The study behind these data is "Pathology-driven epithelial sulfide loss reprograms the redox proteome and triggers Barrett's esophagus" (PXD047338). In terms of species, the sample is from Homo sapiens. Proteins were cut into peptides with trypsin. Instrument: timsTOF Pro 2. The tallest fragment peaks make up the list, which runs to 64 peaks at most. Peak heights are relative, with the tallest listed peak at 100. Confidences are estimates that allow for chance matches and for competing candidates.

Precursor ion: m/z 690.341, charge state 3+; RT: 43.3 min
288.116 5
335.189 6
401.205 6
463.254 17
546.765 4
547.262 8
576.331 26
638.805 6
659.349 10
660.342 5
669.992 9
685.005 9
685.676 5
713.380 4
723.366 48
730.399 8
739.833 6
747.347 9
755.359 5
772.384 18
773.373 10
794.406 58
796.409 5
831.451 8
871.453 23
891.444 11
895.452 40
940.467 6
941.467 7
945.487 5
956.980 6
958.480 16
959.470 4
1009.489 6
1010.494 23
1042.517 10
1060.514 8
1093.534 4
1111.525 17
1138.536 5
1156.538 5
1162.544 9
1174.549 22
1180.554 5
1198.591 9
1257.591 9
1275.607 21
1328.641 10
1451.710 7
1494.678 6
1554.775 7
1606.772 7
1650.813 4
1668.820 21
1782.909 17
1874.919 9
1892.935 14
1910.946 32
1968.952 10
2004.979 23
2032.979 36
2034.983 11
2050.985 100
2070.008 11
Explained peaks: 335.189: y3, 463.254: y4, 576.331: y5, 723.366: y6, 794.406: y7, 895.452: y8, 1010.494: y9, 1111.525: y10, 1554.775: y14, 1668.820: y15, 891.444: y16²⁺, 1910.946: y17, 288.116: b3, 401.205: b4, 772.384: b7, 871.453: b8, 958.480: b9, 1174.549: b11, 1275.607: b12, 747.347: b14²⁺, 1606.772: b15, 1093.534: y10-H2O, 547.262: y10-H2O²⁺, 1180.554: y11-H2O, 1650.813: y15-H2O, 1892.935: y17-H2O, 755.359: b7-NH3, 940.467: b9-H2O, 941.467: b9-NH3, 1042.517: b10-NH3, 1156.538: b11-H2O, 1257.591: b12-H2O, 1328.641: b13-H2O
ID: SAELNKEVSTN[Deamidated]TAM[Oxidation]IQTSK
Confidence in the match: 90%
Calculated monoisotopic mass: 2067.9994 Da
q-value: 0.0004
From protein: Keratin, type I cytoskeletal 13 (KRT13, P13646)
Residues: 300-318
Observed mass: 2068.001 Da
Stretches of unproven order: S1-A2, K6-E7, T17-K19